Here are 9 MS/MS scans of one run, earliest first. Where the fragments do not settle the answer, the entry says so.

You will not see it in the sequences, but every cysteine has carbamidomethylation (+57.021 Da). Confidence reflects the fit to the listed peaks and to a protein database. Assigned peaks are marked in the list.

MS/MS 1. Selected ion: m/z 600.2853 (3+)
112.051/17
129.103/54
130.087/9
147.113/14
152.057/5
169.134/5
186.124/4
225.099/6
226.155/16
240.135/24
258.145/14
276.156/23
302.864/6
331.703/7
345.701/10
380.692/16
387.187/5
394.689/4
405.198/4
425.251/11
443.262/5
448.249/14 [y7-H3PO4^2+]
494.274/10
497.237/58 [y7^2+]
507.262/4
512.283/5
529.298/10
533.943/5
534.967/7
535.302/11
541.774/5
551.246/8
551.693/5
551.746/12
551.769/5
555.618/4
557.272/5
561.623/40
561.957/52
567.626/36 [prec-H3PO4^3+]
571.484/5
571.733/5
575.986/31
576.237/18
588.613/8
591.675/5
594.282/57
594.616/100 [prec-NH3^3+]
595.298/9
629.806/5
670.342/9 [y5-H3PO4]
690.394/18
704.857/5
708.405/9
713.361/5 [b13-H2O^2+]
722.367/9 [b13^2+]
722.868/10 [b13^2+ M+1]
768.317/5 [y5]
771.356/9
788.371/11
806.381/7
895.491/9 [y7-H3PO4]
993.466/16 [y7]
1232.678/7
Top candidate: MASQPPPPPKPWET(ph)R
P(correct): 0.35

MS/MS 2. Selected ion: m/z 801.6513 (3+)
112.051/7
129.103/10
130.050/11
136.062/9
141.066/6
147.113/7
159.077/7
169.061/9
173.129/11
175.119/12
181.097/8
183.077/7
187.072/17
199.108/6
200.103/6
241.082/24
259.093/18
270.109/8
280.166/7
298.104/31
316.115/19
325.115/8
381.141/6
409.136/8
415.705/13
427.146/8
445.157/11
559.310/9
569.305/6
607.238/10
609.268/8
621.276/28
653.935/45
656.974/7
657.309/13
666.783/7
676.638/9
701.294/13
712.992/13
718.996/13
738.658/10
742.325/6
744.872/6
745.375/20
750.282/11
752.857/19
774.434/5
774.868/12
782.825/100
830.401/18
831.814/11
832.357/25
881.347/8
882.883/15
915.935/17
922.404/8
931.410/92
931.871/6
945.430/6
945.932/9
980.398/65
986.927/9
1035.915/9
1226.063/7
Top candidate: unknown

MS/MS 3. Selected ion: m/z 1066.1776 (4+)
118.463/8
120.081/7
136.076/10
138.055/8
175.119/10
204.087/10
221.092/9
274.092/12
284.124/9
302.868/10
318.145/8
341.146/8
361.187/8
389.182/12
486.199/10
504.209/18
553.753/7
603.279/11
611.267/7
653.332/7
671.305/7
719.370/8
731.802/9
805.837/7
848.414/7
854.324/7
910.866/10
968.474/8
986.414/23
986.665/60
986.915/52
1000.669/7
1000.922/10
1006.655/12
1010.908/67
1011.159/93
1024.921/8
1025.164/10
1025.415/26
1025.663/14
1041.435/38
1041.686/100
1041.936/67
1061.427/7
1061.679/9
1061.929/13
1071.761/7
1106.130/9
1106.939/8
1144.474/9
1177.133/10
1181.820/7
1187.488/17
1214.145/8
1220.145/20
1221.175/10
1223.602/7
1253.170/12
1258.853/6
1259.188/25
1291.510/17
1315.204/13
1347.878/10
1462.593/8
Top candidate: not identified

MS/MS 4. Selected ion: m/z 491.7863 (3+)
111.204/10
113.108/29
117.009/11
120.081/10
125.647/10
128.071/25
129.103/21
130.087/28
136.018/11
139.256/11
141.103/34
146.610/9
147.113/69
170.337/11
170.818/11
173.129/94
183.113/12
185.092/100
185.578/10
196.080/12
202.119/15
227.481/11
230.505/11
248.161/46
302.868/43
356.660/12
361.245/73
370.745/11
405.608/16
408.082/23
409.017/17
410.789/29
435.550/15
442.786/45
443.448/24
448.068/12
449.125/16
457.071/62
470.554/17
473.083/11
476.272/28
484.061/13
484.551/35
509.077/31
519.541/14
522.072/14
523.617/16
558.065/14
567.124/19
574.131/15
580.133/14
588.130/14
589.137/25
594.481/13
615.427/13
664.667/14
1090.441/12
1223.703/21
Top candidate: unknown

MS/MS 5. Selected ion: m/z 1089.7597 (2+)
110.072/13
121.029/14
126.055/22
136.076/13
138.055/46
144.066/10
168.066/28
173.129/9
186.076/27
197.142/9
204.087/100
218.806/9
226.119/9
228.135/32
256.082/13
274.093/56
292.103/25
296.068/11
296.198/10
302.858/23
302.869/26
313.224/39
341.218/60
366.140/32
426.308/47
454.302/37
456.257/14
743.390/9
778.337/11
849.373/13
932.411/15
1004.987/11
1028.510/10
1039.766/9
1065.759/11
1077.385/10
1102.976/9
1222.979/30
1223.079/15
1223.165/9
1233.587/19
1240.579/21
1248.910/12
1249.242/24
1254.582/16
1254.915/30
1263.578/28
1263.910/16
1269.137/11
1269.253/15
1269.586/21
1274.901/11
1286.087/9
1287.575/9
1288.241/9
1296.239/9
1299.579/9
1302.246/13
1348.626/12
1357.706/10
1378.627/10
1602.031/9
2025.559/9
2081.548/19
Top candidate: unknown

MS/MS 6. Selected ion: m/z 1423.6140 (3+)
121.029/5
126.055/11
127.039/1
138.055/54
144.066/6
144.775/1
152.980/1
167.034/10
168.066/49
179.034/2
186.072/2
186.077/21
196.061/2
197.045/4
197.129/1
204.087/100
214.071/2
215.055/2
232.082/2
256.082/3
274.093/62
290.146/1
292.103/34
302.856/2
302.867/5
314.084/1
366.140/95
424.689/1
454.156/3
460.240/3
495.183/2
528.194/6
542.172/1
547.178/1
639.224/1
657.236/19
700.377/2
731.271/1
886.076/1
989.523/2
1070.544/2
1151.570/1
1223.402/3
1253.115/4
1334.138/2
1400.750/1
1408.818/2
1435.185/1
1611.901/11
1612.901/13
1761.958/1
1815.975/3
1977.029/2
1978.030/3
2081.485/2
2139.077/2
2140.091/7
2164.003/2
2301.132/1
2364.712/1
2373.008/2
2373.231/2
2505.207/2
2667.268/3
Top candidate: no reliable match

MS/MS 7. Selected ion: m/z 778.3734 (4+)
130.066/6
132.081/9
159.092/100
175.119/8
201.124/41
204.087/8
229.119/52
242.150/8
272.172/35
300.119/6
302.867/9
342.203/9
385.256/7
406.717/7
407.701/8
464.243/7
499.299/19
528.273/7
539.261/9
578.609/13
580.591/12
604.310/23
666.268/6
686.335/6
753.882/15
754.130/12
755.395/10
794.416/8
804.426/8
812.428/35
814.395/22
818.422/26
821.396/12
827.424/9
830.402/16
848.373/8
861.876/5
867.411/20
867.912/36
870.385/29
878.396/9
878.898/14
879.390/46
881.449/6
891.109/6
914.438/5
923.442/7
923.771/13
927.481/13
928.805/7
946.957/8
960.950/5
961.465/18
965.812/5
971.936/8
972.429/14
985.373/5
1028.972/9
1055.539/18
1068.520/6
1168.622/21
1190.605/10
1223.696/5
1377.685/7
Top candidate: no confident match

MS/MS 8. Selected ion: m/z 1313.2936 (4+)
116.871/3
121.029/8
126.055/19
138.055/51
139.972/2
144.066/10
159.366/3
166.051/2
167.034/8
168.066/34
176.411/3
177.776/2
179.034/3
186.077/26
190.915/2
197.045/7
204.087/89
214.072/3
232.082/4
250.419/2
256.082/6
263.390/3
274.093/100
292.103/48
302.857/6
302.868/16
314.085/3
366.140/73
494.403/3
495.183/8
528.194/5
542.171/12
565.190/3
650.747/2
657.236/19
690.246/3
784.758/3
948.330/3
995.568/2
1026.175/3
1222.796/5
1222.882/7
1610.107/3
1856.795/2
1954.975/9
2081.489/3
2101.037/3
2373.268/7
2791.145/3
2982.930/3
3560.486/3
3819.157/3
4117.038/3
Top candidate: no confident match

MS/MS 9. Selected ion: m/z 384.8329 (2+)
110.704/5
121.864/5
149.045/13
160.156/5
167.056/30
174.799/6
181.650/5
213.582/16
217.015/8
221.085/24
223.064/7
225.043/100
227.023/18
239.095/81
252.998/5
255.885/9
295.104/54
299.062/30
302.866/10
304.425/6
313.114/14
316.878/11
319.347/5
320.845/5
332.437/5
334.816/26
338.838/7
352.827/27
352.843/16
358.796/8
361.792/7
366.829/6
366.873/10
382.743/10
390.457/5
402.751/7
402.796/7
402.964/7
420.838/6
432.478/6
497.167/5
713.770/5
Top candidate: no confident match

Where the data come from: The sample analysed here came from Homo sapiens. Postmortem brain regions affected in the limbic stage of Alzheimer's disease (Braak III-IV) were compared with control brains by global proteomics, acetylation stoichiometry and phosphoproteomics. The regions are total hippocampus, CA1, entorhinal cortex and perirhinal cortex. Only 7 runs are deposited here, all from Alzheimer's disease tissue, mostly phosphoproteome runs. Sample conditions: material: brain tissue, entorhinal cortex; clinical group: Alzheimer's disease (Braak stage III-IV); extract: Fe(III)-IMAC phosphopeptide enrichment. The protease used was trypsin. Fragment spectra were generated by HCD and measured on Q Exactive HF.